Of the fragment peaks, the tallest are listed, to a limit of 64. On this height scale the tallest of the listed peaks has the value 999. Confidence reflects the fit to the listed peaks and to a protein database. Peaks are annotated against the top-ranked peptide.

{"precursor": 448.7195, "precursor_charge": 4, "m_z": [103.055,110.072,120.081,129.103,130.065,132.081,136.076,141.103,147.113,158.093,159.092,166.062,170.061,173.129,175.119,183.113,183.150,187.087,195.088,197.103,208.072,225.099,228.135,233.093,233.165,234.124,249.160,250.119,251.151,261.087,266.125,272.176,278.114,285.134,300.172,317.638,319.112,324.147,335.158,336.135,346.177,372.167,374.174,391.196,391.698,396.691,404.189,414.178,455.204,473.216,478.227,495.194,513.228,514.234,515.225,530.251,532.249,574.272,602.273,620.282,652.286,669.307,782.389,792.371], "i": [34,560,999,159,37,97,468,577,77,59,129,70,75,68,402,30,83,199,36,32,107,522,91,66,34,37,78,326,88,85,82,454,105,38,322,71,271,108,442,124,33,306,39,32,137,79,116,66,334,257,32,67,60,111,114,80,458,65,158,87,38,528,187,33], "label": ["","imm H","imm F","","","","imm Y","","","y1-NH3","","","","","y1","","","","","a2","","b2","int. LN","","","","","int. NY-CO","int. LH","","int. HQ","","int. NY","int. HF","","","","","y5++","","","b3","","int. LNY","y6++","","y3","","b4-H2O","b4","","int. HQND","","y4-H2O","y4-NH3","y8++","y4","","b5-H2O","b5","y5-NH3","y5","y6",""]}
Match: SHFTFLNYLHQNDR, probability 99%
Mods: none
Precursor mass error: +0.0 ppm
From protein: L-ornithine N(5)-monooxygenase (NCU07117, V5IKK3)
Residues: 129-142
Species: Neurospora crassa
Measured neutral mass: 1790.849 Da
Stretches of unproven order: S1-H2, N7-Y8, N12-D13

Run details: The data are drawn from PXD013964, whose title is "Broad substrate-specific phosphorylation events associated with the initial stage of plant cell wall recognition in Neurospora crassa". The sample was sourced from Neurospora crassa. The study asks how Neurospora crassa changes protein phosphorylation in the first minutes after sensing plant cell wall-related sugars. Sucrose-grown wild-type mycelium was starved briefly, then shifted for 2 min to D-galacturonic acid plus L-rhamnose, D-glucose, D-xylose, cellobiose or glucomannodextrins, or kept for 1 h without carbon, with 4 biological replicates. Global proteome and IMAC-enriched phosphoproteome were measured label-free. The enzyme used for digestion was trypsin. Recorded on Q Exactive.